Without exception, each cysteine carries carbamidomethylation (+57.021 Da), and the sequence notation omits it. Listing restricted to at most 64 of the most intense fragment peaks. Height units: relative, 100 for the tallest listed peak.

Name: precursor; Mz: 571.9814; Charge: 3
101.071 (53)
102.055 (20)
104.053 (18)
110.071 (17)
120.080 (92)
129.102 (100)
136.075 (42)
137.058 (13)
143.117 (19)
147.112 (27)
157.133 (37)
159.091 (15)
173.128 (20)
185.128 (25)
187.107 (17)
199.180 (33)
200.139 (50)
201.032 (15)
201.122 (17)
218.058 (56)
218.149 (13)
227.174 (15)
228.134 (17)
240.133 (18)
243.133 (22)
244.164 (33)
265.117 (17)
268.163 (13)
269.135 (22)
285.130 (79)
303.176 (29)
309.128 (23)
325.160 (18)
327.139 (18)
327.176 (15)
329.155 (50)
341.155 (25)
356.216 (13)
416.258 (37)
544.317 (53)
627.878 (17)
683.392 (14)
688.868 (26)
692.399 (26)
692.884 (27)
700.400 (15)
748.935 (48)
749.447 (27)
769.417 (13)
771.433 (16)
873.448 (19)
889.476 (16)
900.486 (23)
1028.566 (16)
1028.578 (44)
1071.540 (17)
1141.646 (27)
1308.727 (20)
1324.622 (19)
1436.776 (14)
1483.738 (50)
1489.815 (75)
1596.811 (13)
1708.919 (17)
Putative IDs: {"GCLELIKEAGVQIAGR": "99%"}
Modified residues: only the fixed ones
Formula: C73H128N22O23S
Theoretical neutral mass: 1712.9243 Da
Precursor mass error: -1.1 ppm
Share of listed intensity explained: 29%
Source protein: C-1-tetrahydrofolate synthase, cytoplasmic (Mthfd1, Q922D8)
Protein positions: 151-166
Protein's organism: Mus musculus
Observed mass: 1712.922 Da
What each peak is: 101.071 = Imm-Q, 102.055 = Imm-E, 218.058 = b_2, 228.134 = int AGV, 303.176 = y_3, 356.216 = int LEL, 416.258 = y_4, 544.317 = y_5, 627.878 = y_12 2+, 683.392 = y_7-NH3, 692.399 = y_13 2+, 700.400 = y_7, 748.935 = y_14 2+, 771.433 = y_8, 900.486 = y_9, 1028.578 = y_10, 1071.540 = b_10, 1141.646 = y_11

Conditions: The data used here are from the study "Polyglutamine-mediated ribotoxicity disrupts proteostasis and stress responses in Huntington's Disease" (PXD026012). Organisms in this study: Homo sapiens and Mus musculus. Protein digestion was performed with trypsin. Fragment m/z values are singly charged equivalents where a charge could be assigned, and as recorded otherwise.